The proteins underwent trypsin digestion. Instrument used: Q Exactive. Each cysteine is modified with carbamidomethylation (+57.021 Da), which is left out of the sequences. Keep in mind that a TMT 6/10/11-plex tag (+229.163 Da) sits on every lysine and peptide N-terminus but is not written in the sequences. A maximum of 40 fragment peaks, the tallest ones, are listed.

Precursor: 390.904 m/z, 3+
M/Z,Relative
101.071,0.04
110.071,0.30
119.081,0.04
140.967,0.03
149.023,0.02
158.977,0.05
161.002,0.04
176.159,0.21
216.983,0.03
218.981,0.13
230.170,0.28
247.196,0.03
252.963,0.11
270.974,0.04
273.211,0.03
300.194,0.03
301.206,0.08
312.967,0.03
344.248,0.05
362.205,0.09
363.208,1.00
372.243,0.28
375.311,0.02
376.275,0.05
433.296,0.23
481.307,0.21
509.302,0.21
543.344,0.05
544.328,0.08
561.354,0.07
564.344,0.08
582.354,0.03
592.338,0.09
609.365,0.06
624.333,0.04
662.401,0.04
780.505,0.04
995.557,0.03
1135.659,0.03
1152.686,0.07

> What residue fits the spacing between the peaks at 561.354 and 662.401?
A gap of 101.047 fits threonine (T), residue mass 101.048.

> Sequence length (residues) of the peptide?
7 amino acid residues.

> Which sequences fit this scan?
AAHTQGK
ID confidence: almost certain, 99%

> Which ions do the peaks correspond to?
imm(Q) = 101.071, imm(H) = 110.071, intact tag = 230.170, a1 = 273.211, b1 = 301.206, a2 = 344.248, b2 = 372.243, y1 = 376.275, y2 = 433.296, a3 = 481.307, b3 = 509.302, y3-H2O = 543.344, y3-NH3 = 544.328, y3 = 561.354, b4-H2O = 592.338, y4 = 662.401